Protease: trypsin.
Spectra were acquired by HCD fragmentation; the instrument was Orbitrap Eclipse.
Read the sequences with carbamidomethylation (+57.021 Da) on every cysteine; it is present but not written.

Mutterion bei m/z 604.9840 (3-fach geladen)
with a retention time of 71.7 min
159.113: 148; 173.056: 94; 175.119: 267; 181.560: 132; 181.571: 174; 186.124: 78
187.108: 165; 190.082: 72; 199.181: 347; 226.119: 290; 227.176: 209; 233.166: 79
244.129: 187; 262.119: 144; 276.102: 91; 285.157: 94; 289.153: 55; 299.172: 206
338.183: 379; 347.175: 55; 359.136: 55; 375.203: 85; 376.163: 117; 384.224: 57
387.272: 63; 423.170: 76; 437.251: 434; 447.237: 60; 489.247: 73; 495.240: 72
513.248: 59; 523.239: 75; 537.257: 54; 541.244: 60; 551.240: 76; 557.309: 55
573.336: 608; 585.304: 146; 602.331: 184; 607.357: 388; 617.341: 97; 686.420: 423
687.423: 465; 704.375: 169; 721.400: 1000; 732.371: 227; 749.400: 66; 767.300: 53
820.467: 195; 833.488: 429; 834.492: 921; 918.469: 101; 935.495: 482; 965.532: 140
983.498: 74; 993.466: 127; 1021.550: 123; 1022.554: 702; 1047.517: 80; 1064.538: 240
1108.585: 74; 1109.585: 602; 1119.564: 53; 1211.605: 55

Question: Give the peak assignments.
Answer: 175.119 -> y1, 338.183 -> y2, 437.251 -> y3, 607.357 -> y4, 721.400 -> y5, 820.467 -> y6, 935.495 -> y7, 1064.538 -> y8, 1211.605 -> y9, 227.176 -> b2, 602.331 -> b5, 749.400 -> b6, 993.466 -> b8, 704.375 -> y5-NH3, 918.469 -> y7-NH3, 1047.517 -> y8-NH3, 585.304 -> b5-NH3, 732.371 -> b6-NH3, 199.181 -> a2, 375.203 -> internal LFN, 376.163 -> internal FNN, 384.224 -> internal VNK[+42.0106], 489.247 -> internal LFNN

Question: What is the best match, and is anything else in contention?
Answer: {"ILFNNFEDVNK[+42.0106]VYR": "99%"}

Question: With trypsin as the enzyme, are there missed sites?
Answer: No site was missed.

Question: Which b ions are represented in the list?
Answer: b2, b5, b6 and b8.

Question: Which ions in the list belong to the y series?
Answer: y1, y2, y3, y4, y5, y6, y7, y8 and y9.